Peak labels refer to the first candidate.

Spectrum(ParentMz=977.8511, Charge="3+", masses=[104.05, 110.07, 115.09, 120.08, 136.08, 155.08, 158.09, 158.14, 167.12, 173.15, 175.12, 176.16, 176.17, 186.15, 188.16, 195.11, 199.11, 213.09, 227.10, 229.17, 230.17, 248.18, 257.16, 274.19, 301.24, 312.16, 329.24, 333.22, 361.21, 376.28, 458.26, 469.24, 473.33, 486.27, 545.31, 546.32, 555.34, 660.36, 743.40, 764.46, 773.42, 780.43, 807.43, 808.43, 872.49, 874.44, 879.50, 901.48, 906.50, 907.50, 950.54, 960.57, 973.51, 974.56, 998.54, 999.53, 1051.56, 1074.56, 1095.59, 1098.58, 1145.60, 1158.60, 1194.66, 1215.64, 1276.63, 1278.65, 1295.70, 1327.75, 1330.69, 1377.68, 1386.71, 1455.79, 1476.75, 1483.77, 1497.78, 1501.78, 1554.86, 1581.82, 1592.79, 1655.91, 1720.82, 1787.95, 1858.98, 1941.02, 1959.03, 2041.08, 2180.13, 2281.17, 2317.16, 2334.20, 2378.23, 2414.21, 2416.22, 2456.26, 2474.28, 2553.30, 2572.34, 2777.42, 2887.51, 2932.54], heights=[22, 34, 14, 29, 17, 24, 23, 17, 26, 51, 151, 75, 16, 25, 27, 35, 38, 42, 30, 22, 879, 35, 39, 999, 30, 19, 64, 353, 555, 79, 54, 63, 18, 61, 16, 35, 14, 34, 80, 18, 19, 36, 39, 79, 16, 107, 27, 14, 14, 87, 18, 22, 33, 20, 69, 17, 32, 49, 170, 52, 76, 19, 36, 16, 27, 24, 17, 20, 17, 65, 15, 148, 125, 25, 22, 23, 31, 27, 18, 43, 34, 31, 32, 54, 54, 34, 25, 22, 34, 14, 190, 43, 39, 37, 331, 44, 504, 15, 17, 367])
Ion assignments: [(175.12, "y1"), (274.19, "y2"), (195.11, "y3²⁺"), (486.27, "y4"), (743.40, "y7"), (874.44, "y8"), (973.51, "y9"), (1074.56, "y10"), (1145.60, "y11"), (1276.63, "y12"), (1377.68, "y13"), (1476.75, "y14"), (1720.82, "y16"), (2474.28, "y21"), (361.21, "b1"), (458.26, "b2"), (1455.79, "b9"), (1554.86, "b10"), (1655.91, "b11"), (1959.03, "b14"), (158.09, "y1-NH3"), (257.16, "y2-NH3"), (469.24, "y4-NH3"), (2456.26, "y21-H2O"), (1941.02, "b14-H2O"), (2041.08, "b15-NH3"), (333.22, "a1"), (199.11, "PT internal"), (213.09, "PD internal"), (312.16, "PDV internal"), (901.48, "PTTK[TMT6plex]ED internal"), (104.05, "immonium M"), (230.17, "tag ion")]
Candidate peptides:
  [TMT6plex]-MPPPTTK[TMT6plex]EDVTMATVMGSLPDVR | 99%
Modifications: a TMT 6/10/11-plex tag on the N-terminus and a TMT 6/10/11-plex tag on K7
Precursor error: -0.2 ppm
Explained intensity: 60%
Bond coverage: 15 of 22
Species: Homo sapiens

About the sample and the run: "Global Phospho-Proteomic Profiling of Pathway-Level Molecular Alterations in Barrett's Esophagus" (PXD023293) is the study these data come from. This sample is of Homo sapiens origin. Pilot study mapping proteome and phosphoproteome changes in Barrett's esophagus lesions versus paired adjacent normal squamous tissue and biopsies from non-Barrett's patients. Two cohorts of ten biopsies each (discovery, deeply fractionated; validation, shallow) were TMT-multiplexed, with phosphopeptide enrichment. Digestion of the proteins employed trypsin. MS instrument: Q Exactive HF-X. Peaks come from MaxQuant's processed lists, in which most multiply charged fragments are given as 1+.